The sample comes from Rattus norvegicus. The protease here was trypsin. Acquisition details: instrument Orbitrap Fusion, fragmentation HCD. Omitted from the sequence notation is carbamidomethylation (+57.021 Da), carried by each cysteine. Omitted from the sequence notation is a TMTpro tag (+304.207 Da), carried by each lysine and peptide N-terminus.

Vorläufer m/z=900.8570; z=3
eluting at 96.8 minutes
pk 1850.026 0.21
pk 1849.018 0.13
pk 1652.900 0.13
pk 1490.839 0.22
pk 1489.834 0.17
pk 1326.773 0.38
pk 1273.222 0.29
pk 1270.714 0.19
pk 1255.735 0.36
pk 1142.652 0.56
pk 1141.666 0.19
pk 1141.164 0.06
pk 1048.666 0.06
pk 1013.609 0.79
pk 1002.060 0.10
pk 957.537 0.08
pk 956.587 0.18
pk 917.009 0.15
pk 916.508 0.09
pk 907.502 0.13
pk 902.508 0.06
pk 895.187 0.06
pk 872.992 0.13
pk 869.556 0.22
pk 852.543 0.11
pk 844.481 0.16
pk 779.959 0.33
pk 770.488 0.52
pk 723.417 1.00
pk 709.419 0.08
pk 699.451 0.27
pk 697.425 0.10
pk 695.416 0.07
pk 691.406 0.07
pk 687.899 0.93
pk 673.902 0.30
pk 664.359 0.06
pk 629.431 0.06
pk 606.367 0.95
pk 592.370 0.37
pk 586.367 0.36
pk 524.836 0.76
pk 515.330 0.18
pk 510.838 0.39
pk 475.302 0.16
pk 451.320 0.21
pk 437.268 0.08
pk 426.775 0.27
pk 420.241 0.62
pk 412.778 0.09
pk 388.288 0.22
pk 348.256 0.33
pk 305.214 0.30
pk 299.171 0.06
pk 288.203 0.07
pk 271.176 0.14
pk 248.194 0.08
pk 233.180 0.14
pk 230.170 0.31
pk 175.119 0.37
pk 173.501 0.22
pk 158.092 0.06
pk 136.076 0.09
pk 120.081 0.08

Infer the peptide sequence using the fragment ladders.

The precursor, m/z 900.8570 with charge state 3+, has neutral mass 2699.549 Da.

y ladder (C-terminus first), start = water + proton (19.018):
y1 175.119: +156.101 = R
y2 288.203: +113.084 = L/I
y(n) 515.330: +227.127 = possibly A + R, or L/I + N, or Q + V (order not shown)
y(n) 586.367: +71.037 = A
y(n) 699.451: +113.084 = L/I
y(n) 770.488: +71.037 = A
y(n) 869.556: +99.068 = V
y(n) 956.587: +87.031 = S
y(n) 1013.609: +57.022 = G
y(n) 1142.652: +129.043 = E
y(n) 1255.735: +113.083 = L/I
y(n) 1326.773: +71.038 = A
y(n) 1489.834: +163.061 = Y
y(n) 1652.900: +163.066 = Y
y(n) 1849.018: +196.118 = possibly P + V (order not shown)
From the last y ion up to MH+: 851.54 = possibly D + K(+304.21), after taking off the terminal +304.21 (order not shown)

For the b series, read from the N-terminus and start from a proton (1.007):
b1 420.241: +419.234 = D with the terminal +304.21
b2 852.543: +432.302 = K(+304.21)
b4 1048.666: +196.123 = possibly P + V (order not shown)

Reading, N- to C-terminus: DK(196.123 Da)YYALEGSVALA(227.127 Da)LR (unresolved stretches are given as masses). Leu and Ile weigh the same, so both are written L.

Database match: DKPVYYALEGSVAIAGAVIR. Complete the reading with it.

196.123 Da is PV, whose residues add up to 196.121.
227.127 Da is GAV, whose residues add up to 227.127.
The peptide's calculated mass is 2699.551 Da.

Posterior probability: 99%
Peak labels: b7^2 at 723.417; b5^2 at 606.367; b6^2 at 687.899; y11 at 1013.609; b4^2 at 524.836; b1 at 420.241; y12 at 1142.652; y8 at 770.488; y14 at 1326.773; y1 at 175.119; y6 at 586.367; y13 at 1255.735; b8^2 at 779.959; whole tag at 305.214; y7 at 699.451; b2^2 at 426.775; y9 at 869.556; y15 isotope at 1490.839; y18 isotope at 1850.026; y10 at 956.587; y5 at 515.330; y15 at 1489.834; b3^2 at 475.302; b9^2 at 844.481; b11^2 isotope at 917.009; y2-17 at 271.176; y16 at 1652.900; y18 at 1849.018; b11-18^2 at 907.502; b10^2 at 872.992; b2 at 852.543; b11^2 at 916.508; immonium Y at 136.076; b12-17^2 at 957.537; y2 at 288.203; y1-17 at 158.092; y19^2 at 1141.164; b4 at 1048.666; int AGAV at 299.171; precursor-17^3 at 895.187; int KPV at 629.431